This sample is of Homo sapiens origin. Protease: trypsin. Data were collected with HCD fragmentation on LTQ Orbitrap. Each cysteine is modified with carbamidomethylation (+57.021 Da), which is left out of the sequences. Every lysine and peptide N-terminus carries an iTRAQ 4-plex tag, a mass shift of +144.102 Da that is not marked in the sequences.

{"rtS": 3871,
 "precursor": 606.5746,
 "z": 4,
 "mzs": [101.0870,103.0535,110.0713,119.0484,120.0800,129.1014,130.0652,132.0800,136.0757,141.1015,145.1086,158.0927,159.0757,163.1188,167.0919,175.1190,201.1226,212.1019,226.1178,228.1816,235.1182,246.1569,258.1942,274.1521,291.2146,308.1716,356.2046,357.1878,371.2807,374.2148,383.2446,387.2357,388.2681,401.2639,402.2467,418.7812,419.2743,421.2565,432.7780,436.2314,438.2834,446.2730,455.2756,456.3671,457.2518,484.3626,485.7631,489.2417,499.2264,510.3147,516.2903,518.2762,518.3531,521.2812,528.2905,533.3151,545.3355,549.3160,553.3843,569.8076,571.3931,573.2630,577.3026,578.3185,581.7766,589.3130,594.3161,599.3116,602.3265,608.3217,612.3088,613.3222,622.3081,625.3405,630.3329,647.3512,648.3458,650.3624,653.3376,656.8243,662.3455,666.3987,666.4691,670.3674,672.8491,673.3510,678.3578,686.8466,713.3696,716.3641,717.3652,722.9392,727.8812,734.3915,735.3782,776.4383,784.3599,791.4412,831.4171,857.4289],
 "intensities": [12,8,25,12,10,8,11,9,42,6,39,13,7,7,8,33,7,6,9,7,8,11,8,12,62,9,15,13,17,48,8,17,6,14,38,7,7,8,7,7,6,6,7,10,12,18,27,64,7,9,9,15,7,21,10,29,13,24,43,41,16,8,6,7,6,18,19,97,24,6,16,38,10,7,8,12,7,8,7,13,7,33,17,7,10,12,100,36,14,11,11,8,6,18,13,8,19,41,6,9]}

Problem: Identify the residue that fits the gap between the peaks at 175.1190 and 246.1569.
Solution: The residue mass of alanine (A) is 71.0371, which matches the gap of 71.0379.

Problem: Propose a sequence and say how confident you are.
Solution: ILISLATGHREEGGENLDQAR
Estimated confidence: 0.99

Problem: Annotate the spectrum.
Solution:
175.1190 y1
246.1569 y2
374.2148 y3
489.2417 y4
602.3265 y5
716.3641 y6
784.3599 y14 2+
258.1942 b1
371.2807 b2
484.3626 b3
571.3931 b4
158.0927 y1-NH3
356.2046 y3-H2O
357.1878 y3-NH3
553.3843 b4-H2O
666.4691 b5-H2O
456.3671 a3
110.0713 imm(H)
145.1086 intact tag

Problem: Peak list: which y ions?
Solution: y1, y2, y3, y4, y5, y6 and y14.